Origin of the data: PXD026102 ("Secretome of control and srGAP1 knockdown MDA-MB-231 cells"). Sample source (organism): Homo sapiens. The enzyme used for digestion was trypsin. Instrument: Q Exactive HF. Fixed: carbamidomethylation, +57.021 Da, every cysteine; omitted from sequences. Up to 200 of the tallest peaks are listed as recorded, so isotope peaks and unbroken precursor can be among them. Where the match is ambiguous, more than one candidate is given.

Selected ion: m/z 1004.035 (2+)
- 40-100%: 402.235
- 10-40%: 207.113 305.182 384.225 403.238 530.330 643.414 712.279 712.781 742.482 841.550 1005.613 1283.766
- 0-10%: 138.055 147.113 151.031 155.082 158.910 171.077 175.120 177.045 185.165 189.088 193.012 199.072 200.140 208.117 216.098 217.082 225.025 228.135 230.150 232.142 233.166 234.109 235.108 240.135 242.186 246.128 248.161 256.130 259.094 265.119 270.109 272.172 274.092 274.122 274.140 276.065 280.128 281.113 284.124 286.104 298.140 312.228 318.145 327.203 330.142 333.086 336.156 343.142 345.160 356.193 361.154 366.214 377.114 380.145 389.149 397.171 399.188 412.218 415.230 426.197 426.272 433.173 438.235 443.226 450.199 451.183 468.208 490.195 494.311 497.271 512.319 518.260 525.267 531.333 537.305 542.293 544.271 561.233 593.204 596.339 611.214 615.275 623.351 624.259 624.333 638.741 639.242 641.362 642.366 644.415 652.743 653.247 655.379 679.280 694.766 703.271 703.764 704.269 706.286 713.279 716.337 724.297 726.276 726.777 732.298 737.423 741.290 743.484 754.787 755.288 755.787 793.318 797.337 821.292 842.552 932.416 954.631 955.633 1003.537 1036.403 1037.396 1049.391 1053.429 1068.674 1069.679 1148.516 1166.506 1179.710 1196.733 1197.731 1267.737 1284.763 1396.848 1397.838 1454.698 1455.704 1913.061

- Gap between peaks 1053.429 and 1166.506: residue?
  Gap of 113.077 observed, consistent with residue mass 113.084 for leucine or isoleucine (L/I).

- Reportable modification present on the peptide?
  None to report.

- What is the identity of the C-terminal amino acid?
  Residue: lysine (K).

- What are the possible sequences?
  AYTDCLSQNLVVIKPGTK
Estimated probability: 0.99

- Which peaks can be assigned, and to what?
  {"147.113": "y1", "155.082": "int PG", "189.088": "int TD-28", "199.072": "int TD-18", "200.140": "int NL-28", "207.113": "a2", "208.117": "a2 iso1", "216.098": "int SQ", "217.082": "int TD", "228.135": "int NL", "230.150": "y2-18", "235.108": "b2", "242.186": "int IK", "246.128": "int CL-28", "248.161": "y2", "256.130": "int PGT", "265.119": "int YT", "274.122": "int CL", "276.065": "int DC", "305.182": "y3", "312.228": "int LVV", "318.145": "b3-18", "327.203": "int NLV", "330.142": "int SQN", "336.156": "b3", "343.142": "int CLS-18", "356.193": "int QNL", "361.154": "int CLS", "377.114": "int TDC", "380.145": "int YTD", "384.225": "y4-18", "389.149": "int DCL", "402.235": "y4", "403.238": "y4 iso1", "426.272": "int NLVV", "433.173": "b4-18", "443.226": "int LSQN", "451.183": "b4", "490.195": "int TDCL", "512.319": "y5-18", "530.330": "y5", "531.333": "y5 iso1", "593.204": "b5-18", "611.214": "b5", "643.414": "y6", "644.415": "y6 iso1", "706.286": "b6-18", "724.297": "b6", "742.482": "y7", "743.484": "y7 iso1", "793.318": "b7-18", "841.550": "y8", "842.552": "y8 iso1", "954.631": "y9", "955.633": "y9 iso1", "1036.403": "b9-17", "1053.429": "b9", "1068.674": "y10", "1069.679": "y10 iso1", "1166.506": "b10", "1179.710": "y11-17", "1196.733": "y11", "1197.731": "y11 iso1", "1283.766": "y12", "1284.763": "y12 iso1", "1396.848": "y13"}

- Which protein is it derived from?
  Tumor necrosis factor receptor superfamily member 21 (TNFRSF21, O75509), residues 188 to 205.

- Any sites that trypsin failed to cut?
  No site was missed.